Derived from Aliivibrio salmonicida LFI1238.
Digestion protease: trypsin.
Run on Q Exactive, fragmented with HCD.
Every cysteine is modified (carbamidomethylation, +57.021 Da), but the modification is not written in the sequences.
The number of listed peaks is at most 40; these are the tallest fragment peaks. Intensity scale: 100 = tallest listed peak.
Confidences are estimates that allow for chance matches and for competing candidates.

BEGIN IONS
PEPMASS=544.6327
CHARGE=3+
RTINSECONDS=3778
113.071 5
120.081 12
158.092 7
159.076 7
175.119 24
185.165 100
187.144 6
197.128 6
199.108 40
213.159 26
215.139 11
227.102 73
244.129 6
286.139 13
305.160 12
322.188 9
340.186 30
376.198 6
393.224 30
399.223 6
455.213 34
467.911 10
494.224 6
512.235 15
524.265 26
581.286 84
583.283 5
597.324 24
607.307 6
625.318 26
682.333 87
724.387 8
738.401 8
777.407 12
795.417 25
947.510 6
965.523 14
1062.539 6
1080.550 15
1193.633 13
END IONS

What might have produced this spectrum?
VIPELN(deam)GLLTGMAFR
Match confidence: very high, 99%
Runners-up: -

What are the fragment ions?
a2 (185.17), y6 (682.33), y5 (581.29), int(PE) (227.10), int(PE-CO) (199.11), int(PELN(deam)) (455.21), y3 (393.22), int(IPE) (340.19), b2 (213.16), y4 (524.27), int(PELN(deam)GL) (625.32), y7 (795.42), y11^2 (597.32), y1 (175.12), int(PELN(deam)G) (512.24), y10 (1080.55), y9 (965.52), int(LN(deam)G) (286.14), y11 (1193.63), Imm-F (120.08), y2-NH3 (305.16), y7-H2O (777.41), int(LT) (215.14), y2 (322.19), b7 (724.39), y1-NH3 (158.09), int(TG) (159.08), y3-NH3 (376.20), int(LT-CO) (187.14), int(LN(deam)GL) (399.22), y10-H2O (1062.54), int(LT-H2O) (197.13), y9-H2O (947.51)